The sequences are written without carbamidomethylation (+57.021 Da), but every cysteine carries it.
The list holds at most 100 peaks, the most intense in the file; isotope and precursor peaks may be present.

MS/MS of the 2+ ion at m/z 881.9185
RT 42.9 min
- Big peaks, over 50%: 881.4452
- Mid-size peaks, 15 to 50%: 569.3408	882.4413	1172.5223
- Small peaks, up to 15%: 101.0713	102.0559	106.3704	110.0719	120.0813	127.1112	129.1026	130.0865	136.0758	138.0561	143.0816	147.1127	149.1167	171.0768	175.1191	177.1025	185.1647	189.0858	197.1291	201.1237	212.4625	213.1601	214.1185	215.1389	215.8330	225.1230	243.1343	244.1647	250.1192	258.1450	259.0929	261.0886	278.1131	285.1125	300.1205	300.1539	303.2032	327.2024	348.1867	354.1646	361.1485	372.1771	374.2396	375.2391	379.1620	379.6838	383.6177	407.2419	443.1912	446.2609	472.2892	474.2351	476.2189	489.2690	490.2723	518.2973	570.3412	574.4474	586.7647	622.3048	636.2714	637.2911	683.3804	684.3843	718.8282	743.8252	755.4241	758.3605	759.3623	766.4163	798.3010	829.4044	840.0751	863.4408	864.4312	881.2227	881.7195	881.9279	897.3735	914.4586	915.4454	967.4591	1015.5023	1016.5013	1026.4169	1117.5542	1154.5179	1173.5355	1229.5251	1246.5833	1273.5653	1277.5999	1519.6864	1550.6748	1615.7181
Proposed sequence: IVNYTPDMTHSEVEK (90%)
Modified residues: none; Formula: C76H119N19O27S; Error: -1.1 ppm; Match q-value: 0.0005; Organism: Homo sapiens; Observed mass: 1761.822 Da
Fragment matches: 102.0559 (E immonium), 110.0719 (H immonium), 129.1026 (y1-H2O), 130.0865 (y1-NH3), 136.0758 (Y immonium), 147.1127 (y1), 185.1647 (a2), 213.1601 (b2), 258.1450 (y2-H2O), 327.2024 (b3), 361.1485 (internal-NYT-H2O), 379.1620 (internal-NYT), 490.2723 (b4), 586.7647 (b10 2+), 637.2911 (y11 2+), 718.8282 (y12 2+), 829.4044 (y7), 1154.5179 (b10-H2O), 1172.5223 (b10), 1173.5355 (b10 isotope), 1273.5653 (y11), 1550.6748 (y13)
Apparently also in the isolation window: LEGSEETTCANPPSLR, charge 2, m/z 880.91; its peaks: 175.1191 (y1), 243.1343 (b2), 300.1539 (b3), 472.2892 (y4), 569.3408 (y5), 683.3804 (y6), 1015.5023 (y9)

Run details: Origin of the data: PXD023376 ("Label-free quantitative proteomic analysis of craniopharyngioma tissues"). Taxonomy: Homo sapiens. Sample details: material: tumor tissue; clinical group: papillary craniopharyngioma. The digesting enzyme was trypsin. Mass spectrometer Q Exactive Plus, fragmentation HCD.